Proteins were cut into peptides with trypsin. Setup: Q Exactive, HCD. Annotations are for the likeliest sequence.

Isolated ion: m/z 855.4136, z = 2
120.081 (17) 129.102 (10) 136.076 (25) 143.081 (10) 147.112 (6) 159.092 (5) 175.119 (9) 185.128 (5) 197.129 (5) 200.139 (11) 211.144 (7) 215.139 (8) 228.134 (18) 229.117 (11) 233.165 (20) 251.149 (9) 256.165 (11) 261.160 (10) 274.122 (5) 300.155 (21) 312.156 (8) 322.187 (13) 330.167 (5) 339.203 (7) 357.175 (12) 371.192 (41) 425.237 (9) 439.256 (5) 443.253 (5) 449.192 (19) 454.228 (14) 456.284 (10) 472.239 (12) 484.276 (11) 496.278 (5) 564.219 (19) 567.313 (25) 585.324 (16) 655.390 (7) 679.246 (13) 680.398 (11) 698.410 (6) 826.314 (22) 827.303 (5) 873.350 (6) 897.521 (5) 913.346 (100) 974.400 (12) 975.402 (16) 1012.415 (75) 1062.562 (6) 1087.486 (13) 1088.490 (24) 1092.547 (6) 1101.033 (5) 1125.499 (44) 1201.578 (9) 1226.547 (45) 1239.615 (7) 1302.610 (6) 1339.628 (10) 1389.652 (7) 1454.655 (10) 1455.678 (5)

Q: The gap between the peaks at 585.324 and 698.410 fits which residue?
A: The gap is 113.086, which matches leucine or isoleucine (L/I), residue mass 113.084.

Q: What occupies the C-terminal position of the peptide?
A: Residue: arginine (R).

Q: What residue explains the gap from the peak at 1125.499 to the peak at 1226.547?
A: The spacing of 101.048 matches threonine (T), whose residue mass is 101.048.

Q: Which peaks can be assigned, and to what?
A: 120.08 Imm-F, 143.08 b2, 175.12 y1, 185.13 AL internal, 197.13 LT-H2O internal, 215.14 LT internal, 229.12 LD internal, 256.17 b3, 300.16 ALD internal, 312.16 DLT-H2O internal, 330.17 DLT internal, 371.19 b4, 443.25 LDLT internal, 449.19 y3, 456.28 a5, 484.28 b5, 564.22 y4, 567.31 b6-H2O, 585.32 b6, 679.25 y5, 680.40 b7-H2O, 698.41 b7, 826.31 y6, 913.35 y7, 1012.42 y8, 1125.50 y9, 1226.55 y10, 1339.63 y11, 1454.66 y12

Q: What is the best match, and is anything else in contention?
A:
- AALDLTLVSFDDC[Carbamidomethyl]NR	99%

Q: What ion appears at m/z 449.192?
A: The signal at m/z 449.192 is annotated y3: the last 3 residues (CNR), charge 1+.